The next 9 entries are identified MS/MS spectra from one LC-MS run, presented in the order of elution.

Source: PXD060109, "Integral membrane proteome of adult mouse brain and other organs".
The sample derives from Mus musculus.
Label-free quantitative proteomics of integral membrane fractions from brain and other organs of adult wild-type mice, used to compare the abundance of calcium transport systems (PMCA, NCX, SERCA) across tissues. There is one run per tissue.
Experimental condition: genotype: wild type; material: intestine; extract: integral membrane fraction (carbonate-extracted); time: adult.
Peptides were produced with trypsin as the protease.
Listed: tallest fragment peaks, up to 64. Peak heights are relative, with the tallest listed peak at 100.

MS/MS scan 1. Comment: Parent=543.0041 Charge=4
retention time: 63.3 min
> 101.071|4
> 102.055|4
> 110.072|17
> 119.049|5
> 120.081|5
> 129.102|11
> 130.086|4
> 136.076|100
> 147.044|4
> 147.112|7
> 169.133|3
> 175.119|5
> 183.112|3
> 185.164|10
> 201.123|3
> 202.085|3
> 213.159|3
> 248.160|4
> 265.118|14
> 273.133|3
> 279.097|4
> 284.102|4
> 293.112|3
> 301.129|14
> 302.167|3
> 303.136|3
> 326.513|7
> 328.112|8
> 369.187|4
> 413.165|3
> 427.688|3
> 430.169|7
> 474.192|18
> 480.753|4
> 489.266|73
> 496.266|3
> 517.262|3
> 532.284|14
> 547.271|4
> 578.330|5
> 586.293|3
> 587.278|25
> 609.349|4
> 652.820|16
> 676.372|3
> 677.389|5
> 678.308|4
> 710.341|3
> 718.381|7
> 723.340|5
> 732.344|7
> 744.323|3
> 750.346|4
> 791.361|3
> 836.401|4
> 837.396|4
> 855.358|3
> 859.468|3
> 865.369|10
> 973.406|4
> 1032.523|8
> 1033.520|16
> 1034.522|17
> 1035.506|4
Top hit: SRDDLYDPDDPRDLPHSR
Match confidence: 90%
Alternative assignments: none found
Calculated mass: 2167.9883 Da
Share of listed intensity explained: 55%
Protein: Lipolysis-stimulated lipoprotein receptor (Lsr, Q99KG5)
Order not fixed by the main ion series: S1-D4, P8-D10, P11-D13, P15-S17
Annotated peaks: imm. H (110.072), imm. Y (136.076), y1 (175.119), int YD (279.097), y8+++ (326.513), int DPD (328.112), int DPR (369.187), b4 (474.192), y8-NH3++ (480.753), y8++ (489.266), y4 (496.266), b5 (587.278), y5 (609.349), y11++ (652.820), y12++ (710.341), b6-H2O (732.344), b6 (750.346), b7 (865.369)

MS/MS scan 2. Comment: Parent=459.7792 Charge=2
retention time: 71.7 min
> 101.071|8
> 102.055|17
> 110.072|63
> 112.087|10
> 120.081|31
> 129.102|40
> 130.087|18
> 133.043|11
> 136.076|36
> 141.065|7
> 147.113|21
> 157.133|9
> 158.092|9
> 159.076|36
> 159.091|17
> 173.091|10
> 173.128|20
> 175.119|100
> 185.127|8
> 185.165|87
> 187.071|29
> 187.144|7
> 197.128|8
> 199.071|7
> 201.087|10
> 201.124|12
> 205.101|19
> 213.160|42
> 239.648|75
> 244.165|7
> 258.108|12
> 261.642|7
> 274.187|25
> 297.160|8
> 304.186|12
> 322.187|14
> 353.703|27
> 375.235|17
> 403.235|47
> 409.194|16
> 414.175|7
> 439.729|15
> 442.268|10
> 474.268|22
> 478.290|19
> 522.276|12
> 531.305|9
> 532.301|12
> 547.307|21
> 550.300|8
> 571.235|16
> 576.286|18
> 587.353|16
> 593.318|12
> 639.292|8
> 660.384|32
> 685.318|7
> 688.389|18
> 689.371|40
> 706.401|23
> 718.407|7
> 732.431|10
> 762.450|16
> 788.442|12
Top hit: IVLDFRR
Match confidence: 98%
Alternative assignments: none found
Calculated mass: 917.5447 Da
Share of listed intensity explained: 38%
Protein: Galectin-3 (Lgals3, P16110)
Order not fixed by the main ion series: F5-R6
Annotated peaks: imm. R-NH3 (112.087), imm. F (120.081), y1-NH3 (158.092), y1 (175.119), a2 (185.165), b2 (213.160), y4++ (297.160), y5++ (353.703), y6++ (403.235), y3 (478.290), y4-NH3 (576.286), y4 (593.318), y5-H2O (688.389), y5-NH3 (689.371), y5 (706.401), y6-NH3 (788.442)

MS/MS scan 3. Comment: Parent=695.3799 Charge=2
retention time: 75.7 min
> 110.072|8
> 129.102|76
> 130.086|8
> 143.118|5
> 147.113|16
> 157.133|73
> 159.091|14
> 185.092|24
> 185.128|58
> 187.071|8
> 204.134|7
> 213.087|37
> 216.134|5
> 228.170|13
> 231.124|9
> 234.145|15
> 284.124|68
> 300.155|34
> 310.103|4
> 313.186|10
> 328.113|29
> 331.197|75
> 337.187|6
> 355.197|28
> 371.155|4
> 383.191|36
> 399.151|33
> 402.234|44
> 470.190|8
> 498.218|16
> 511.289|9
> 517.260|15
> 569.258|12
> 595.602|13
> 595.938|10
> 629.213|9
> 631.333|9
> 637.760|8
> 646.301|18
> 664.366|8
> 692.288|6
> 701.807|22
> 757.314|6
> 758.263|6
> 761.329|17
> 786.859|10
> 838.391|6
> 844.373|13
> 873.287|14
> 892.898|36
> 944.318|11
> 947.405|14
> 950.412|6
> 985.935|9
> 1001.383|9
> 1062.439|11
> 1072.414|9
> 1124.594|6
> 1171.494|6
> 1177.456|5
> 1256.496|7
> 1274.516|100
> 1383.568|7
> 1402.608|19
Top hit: KHEAFLPYSLGK
Match confidence: 90%
Alternative assignments: none found
Calculated mass: 1388.7452 Da
Share of listed intensity explained: 11%
Protein: Cytochrome P450 2S1 (Cyp2s1, Q9DBX6)
Order not fixed by the main ion series: E3-L6, P7-L10
Annotated peaks: imm. H (110.072), y1-H2O (129.102), y1-NH3 (130.086), y1 (147.113), y2 (204.134), y11++ (631.333), y6 (664.366), y10 (1124.594)
Probably co-isolated: IADPDAVKPDDWDEDAPSK/3 at m/z 695.32, with b2 (185.128), y2 (234.145), b3 (300.155), y3 (331.197), y4 (402.234), y5 (517.260), y6 (646.301), y7 (761.329), y8 (947.405), y9 (1062.439), y10 (1177.456), y11 (1274.516), y12 (1402.608)

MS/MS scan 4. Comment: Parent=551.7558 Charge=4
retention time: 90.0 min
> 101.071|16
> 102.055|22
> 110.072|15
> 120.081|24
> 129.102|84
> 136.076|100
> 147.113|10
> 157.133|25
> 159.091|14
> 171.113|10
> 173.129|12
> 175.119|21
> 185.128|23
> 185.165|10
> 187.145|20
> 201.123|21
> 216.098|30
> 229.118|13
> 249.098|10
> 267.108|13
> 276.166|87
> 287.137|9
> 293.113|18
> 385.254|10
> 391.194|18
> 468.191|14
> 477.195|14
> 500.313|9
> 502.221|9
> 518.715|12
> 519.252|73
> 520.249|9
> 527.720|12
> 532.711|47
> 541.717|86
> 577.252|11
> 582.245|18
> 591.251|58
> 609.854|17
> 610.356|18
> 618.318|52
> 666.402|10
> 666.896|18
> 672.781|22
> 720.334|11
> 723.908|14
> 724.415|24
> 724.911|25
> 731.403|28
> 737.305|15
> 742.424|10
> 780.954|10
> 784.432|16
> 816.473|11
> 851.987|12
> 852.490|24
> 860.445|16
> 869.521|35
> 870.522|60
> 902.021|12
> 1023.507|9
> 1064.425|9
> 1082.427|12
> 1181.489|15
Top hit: EHGGAHYSNEVYELVQDTR
Match confidence: 99%
Alternative assignments: none found
Calculated mass: 2202.9930 Da
Share of listed intensity explained: 56%
Protein: GTPase IMAP family member 1 (Gimap1, P70224)
Order not fixed by the main ion series: E1-H2, G3-N9
Annotated peaks: imm. Q (101.071), a1 (102.055), imm. H (110.072), imm. Y (136.076), y1 (175.119), int EV-CO (201.123), int EV (229.118), b2-H2O (249.098), b2 (267.108), y2 (276.166), int YE (293.113), y3 (391.194), b9-H2O++ (468.191), b9++ (477.195), y4-NH3 (502.221), y4 (519.252), b10-H2O++ (532.711), b10++ (541.717), b11-H2O++ (582.245), b11++ (591.251), y5 (618.318), b12++ (672.781), y6 (731.403), b13++ (737.305), y7 (860.445), y8 (1023.507), b10-H2O (1064.425), b10 (1082.427), b11 (1181.489)

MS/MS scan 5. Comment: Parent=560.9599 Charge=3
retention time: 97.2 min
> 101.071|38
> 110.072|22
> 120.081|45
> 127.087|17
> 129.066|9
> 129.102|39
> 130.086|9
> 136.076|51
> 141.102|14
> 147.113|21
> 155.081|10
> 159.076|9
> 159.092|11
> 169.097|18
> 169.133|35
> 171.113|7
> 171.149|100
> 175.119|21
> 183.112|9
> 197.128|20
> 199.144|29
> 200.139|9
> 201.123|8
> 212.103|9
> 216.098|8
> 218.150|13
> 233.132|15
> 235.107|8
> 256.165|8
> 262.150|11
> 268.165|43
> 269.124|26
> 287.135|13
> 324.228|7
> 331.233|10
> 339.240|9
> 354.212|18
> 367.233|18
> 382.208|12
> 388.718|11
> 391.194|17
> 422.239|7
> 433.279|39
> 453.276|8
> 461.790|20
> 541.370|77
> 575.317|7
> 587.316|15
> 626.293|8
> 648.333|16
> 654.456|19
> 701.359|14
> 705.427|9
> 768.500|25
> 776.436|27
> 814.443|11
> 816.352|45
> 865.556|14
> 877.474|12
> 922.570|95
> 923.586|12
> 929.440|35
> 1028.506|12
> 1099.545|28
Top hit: ASQVPVAVLGTWC[Carbamidomethyl]HR
Match confidence: 99%
Alternative assignments: none found
Calculated mass: 1679.8566 Da
Share of listed intensity explained: 20%
Protein: Phosphatidylinositol N-acetylglucosaminyltransferase subunit Q (Pigq, Q9QYT7)
Order not fixed by the main ion series: A1-S2, P5-V6, G10-H14
Annotated peaks: imm. Q (101.071), imm. H (110.072), b2 (159.076), imm. W (159.092), y1 (175.119), b3-H2O (269.124), b3 (287.135), y11++ (648.333), y6 (816.352), y7 (929.440), y8 (1028.506), y9 (1099.545)
Probably co-isolated: VVGPNLPILAK/2 at m/z 560.86, with y1 (147.113), b2 (199.144), y2 (218.150), b3 (256.165), y3 (331.233), y5 (541.370), y6 (654.456), y7 (768.500), y9 (922.570)

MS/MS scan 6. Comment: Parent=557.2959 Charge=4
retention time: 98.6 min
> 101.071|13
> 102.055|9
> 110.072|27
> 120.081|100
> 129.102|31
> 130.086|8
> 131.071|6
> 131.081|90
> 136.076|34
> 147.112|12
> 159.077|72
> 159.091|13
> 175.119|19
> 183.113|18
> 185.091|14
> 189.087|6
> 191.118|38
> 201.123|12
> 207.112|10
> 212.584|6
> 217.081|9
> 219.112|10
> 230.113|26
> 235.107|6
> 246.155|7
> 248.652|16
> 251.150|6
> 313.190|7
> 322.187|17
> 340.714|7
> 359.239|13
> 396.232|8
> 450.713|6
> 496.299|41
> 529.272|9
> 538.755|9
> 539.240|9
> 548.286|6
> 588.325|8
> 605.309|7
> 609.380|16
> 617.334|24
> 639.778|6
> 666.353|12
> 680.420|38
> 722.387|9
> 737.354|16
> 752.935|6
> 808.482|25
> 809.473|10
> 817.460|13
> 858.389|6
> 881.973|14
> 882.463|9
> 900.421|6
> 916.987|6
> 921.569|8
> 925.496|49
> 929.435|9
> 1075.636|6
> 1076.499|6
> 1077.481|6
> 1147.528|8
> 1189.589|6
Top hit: SAAFSEEQRVEALQAIHLAR
Match confidence: 99%
Alternative assignments: none found
Calculated mass: 2225.1553 Da
Share of listed intensity explained: 72%
Protein: Peroxisome assembly protein 26 (Pex26, Q8BGI5)
Order not fixed by the main ion series: S1-A2, Q8-A12
Annotated peaks: imm. Q (101.071), imm. E (102.055), imm. H (110.072), imm. F (120.081), a2 (131.081), b2 (159.077), y1 (175.119), int SE-CO (189.087), int AF-CO (191.118), int FS-CO (207.112), int SE (217.081), int AF (219.112), b3 (230.113), int FS (235.107), y2 (246.155), y4++ (248.652), int IH (251.150), int AIH (322.187), y6++ (340.714), y3 (359.239), y7-NH3++ (396.232), y4 (496.299), y15+++ (588.325), y5 (609.380), y16+++ (617.334), y17+++ (666.353), y6 (680.420), y13++ (752.935), y7 (808.482), y14++ (817.460), y15++ (881.973), y16-NH3++ (916.987), y8 (921.569), y16++ (925.496)

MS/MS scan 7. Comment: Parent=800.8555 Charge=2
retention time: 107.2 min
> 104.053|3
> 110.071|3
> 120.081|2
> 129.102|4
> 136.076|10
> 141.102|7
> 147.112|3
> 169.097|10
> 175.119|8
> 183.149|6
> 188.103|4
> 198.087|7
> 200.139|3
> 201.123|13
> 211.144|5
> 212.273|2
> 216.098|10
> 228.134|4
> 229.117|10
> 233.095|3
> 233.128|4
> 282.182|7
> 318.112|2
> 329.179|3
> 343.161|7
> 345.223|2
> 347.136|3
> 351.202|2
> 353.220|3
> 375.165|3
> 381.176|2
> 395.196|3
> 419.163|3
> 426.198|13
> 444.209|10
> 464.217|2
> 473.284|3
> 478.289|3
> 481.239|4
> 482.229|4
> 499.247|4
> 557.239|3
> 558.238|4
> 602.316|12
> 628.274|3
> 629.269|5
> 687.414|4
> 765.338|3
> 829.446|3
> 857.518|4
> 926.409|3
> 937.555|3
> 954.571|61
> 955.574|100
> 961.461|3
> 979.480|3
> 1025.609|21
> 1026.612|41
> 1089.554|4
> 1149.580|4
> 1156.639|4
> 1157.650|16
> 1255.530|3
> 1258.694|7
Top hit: APLAEEWDYMTM[Oxidation]K
Match confidence: 85%
Alternative assignments: APLAEEWDYM[Oxidation]TMK, 5%
Calculated mass: 1599.6949 Da
Share of listed intensity explained: 12%
Protein: Amine oxidase [flavin-containing] B (Maob, Q8BW75)
Order not fixed by the main ion series: E5-M10, T11-M12
Annotated peaks, taking the likeliest candidate: imm. M (104.053), y1-H2O (129.102), imm. Y (136.076), a2 (141.102), y1 (147.112), b2 (169.097), b3 (282.182), b4 (353.220), y3 (395.196), y12++ (765.338), y7-CH4SO (926.409), y10-CH4SO (1255.530)

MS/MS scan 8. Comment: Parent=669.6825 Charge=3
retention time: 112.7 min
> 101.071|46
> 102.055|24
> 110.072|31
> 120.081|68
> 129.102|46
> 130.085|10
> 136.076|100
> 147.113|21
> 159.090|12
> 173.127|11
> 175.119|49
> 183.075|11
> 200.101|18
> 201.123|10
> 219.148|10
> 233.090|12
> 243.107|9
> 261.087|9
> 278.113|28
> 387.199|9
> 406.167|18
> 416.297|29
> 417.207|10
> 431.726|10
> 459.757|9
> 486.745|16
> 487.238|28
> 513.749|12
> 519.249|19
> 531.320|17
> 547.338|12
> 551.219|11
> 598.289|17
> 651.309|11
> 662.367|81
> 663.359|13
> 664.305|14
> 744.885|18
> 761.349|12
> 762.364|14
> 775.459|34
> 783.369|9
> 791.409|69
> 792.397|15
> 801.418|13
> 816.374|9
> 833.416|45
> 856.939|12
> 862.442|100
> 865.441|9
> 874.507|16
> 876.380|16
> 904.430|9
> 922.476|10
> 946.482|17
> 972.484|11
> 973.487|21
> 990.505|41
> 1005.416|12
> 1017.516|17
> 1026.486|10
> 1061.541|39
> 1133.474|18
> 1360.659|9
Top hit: YNQLKDAIAQAEMDLKR
Match confidence: 99%
Alternative assignments: none found
Calculated mass: 2006.0255 Da
Share of listed intensity explained: 64%
Protein: Calcium uniporter protein, mitochondrial (Mcu, Q3UMR5)
Order not fixed by the main ion series: K5-D6, L15-K16
Annotated peaks: imm. Q (101.071), imm. E (102.055), imm. Y (136.076), y1 (175.119), int AQ (200.101), int NQ (243.107), b2-NH3 (261.087), b2 (278.113), y6-H2O++ (387.199), b3 (406.167), y3 (416.297), b7++ (417.207), y7++ (431.726), y8-H2O++ (486.745), y8-NH3++ (487.238), b4 (519.249), y4 (531.320), y5 (662.367), y13++ (744.885), b6 (762.364), y6 (791.409), b7-NH3 (816.374), b7 (833.416), y15-NH3++ (856.939), y7 (862.442), y16++ (922.476), b8 (946.482), y8-H2O (972.484), y8-NH3 (973.487), y8 (990.505), b9 (1017.516), y9 (1061.541)

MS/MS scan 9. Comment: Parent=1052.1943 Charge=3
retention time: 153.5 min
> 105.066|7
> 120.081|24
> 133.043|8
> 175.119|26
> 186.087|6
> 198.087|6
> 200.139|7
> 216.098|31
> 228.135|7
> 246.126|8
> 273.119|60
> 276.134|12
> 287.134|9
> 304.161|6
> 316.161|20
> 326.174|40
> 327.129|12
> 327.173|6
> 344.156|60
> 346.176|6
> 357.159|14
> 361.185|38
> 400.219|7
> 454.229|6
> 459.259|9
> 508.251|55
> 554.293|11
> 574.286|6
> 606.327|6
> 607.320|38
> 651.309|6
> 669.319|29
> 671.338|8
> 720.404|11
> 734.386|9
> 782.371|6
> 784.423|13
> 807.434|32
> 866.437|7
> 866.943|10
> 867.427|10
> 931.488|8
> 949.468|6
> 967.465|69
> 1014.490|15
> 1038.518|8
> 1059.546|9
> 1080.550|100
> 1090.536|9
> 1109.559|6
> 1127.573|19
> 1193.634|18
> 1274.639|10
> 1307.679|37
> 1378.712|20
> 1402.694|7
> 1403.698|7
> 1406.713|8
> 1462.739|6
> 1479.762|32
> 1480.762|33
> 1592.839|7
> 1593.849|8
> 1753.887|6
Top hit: SQGAPLDPTFLFQC[Carbamidomethyl]ITANIIC[Carbamidomethyl]SIVFGER
Match confidence: 99%
Alternative assignments: none found
Calculated mass: 3153.5627 Da
Share of listed intensity explained: 85%
Protein: Cytochrome P450 (Cyp2b10, G3X8Q9)
Order not fixed by the main ion series: S1-Q2, P5-L6, P8-T9
Annotated peaks: imm. F (120.081), imm. C(cam) (133.043), y1 (175.119), int QG (186.087), b2-H2O (198.087), int NI-CO (200.139), b2 (216.098), int NI (228.135), b3 (273.119), int FQ (276.134), y2-NH3 (287.134), y2 (304.161), a4 (316.161), b4-NH3 (327.129), b4 (344.156), int PTF (346.176), y3 (361.185), int ITAN (400.219), int PTFL (459.259), y4 (508.251), b6 (554.293), int PTFLF (606.327), y5 (607.320), b7-H2O (651.309), b7 (669.319), int PLDPTF (671.338), y6 (720.404), int PTFLFQ (734.386), y7 (807.434), b9 (867.427), y8 (967.465), b10 (1014.490), y9 (1080.550), b11-H2O (1109.559), b11 (1127.573), y10 (1193.634), b12 (1274.639), y11 (1307.679), y12 (1378.712), b13 (1402.694), b13 M+1 (1403.698), y13-NH3 (1462.739), y13 (1479.762), y13 M+1 (1480.762), y14 (1592.839), y14 M+1 (1593.849)